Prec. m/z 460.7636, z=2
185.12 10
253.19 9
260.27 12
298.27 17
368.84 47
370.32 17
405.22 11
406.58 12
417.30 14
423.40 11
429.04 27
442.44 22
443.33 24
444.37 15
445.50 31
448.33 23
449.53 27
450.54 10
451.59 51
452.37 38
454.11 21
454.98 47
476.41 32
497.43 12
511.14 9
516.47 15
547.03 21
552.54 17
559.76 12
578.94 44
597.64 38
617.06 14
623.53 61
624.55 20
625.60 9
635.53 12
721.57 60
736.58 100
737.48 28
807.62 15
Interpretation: IAIFAETR
Probability: 0.65
Other candidates: IALFAETR (0.35)
Precursor neutral mass: 919.513 Da
Peak labels, assuming the first:
y3	405.22
y4	476.41
y5	623.53
y6	736.58
y6^2+	368.84
y7	807.62
b3	298.27
b4	445.50
b5	516.47
prec-18^2+	451.59
y5 isotope	624.55
y6 isotope	737.48

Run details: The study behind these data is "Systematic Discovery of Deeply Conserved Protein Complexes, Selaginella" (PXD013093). Origin (species): Selaginella moellendorffii. Conditions of this sample: run type: fraction series; material: green tissue; extract: native protein extract, size exclusion chromatography; fraction: SEC fraction 05. Protease: trypsin. Instrument for these spectra: Orbitrap Fusion Lumos. MS2 resolution: low (0.5 m/z tolerance).